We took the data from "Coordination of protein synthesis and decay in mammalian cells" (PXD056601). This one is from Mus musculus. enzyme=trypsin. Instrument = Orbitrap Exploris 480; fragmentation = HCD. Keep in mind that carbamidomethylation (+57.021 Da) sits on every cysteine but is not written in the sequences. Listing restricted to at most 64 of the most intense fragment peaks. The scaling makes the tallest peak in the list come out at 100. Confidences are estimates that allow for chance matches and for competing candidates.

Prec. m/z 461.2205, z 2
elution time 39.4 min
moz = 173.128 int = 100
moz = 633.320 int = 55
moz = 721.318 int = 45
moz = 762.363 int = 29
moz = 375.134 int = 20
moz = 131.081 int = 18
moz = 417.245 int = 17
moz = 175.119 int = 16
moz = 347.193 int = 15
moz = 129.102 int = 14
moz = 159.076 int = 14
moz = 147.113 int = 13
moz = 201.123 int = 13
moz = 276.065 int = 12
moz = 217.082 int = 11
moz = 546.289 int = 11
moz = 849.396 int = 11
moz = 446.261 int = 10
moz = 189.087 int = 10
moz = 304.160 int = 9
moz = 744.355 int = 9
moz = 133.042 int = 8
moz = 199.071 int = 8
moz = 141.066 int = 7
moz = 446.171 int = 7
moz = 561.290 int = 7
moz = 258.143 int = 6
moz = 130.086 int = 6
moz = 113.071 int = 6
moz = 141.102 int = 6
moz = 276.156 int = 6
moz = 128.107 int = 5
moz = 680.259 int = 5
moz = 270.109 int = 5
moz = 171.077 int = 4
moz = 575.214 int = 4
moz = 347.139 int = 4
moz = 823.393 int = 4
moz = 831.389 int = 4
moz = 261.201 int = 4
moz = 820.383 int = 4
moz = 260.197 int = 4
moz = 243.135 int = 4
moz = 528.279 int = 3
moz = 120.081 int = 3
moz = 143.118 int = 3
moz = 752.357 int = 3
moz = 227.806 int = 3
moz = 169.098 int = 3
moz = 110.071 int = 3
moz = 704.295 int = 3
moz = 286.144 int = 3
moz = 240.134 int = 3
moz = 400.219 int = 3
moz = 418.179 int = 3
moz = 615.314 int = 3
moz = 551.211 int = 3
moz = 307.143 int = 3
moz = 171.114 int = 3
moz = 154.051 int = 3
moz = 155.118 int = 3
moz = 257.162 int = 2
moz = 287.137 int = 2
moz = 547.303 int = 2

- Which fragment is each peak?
  147.113 = y1; 276.156 = y2; 347.193 = y3; 446.261 = y4; 561.290 = y5; 721.318 = y6; 820.383 = y7; 201.123 = b2; 129.102 = y1-H2O; 130.086 = y1-NH3; 258.143 = y2-H2O; 704.295 = y6-NH3; 173.128 = a2; 375.134 = int. VCD; 446.171 = int. CDVA; 133.042 = immonium C(cam)

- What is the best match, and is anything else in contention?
  TVCDVAEK
How sure: 0.99
Further peaks fit a co-eluting peptide: ASESELER, 2+, precursor 460.72. Ions: 159.076 = b2; 175.119 = y1; 304.160 = y2; 417.245 = y3; 546.289 = y4; 633.320 = y5; 762.363 = y6; 849.396 = y7